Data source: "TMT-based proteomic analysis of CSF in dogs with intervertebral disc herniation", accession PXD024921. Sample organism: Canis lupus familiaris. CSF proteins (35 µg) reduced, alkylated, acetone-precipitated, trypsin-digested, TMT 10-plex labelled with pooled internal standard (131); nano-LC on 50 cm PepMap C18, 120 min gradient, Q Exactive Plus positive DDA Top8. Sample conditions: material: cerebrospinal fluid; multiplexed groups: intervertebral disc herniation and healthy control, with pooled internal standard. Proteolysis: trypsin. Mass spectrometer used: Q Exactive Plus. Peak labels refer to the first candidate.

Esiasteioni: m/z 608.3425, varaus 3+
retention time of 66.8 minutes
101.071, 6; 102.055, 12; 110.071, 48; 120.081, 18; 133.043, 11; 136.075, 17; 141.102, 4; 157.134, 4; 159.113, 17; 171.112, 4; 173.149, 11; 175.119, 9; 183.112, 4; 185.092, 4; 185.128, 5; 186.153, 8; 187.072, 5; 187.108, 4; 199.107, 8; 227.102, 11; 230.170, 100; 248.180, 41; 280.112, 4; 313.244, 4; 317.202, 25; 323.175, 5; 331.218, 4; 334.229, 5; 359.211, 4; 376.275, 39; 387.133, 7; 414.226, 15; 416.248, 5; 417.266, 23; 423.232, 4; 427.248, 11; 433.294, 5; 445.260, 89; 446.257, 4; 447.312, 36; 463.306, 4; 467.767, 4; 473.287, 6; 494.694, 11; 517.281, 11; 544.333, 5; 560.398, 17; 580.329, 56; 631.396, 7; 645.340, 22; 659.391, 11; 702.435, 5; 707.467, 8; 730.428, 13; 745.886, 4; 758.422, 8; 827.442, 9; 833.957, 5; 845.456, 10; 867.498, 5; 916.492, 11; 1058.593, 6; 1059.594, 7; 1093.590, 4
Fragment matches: 376.275 = y1, 447.312 = y2, 560.398 = y3, 707.467 = y4, 867.498 = y5, 1093.590 = y7, 187.108 = b2, 659.391 = b4, 730.428 = b5, 159.113 = a2, 631.396 = a4, 702.435 = a5, 102.055 = imm E, 120.081 = imm F, 133.043 = imm C(cam), 230.170 = intact tag
Likeliest peptide: SVDK(tmt)APEC(cam)FLAK(tmt) (99%)
PTMs: a TMT 6/10/11-plex tag on K4, carbamidomethylation on C8 and a TMT 6/10/11-plex tag on K12
Formula: C76[13C]8H137N17[15N]2O23S
Precursor mass error: -0.4 ppm
Share of listed intensity explained: 34%
Neutral mass: 1822.006 Da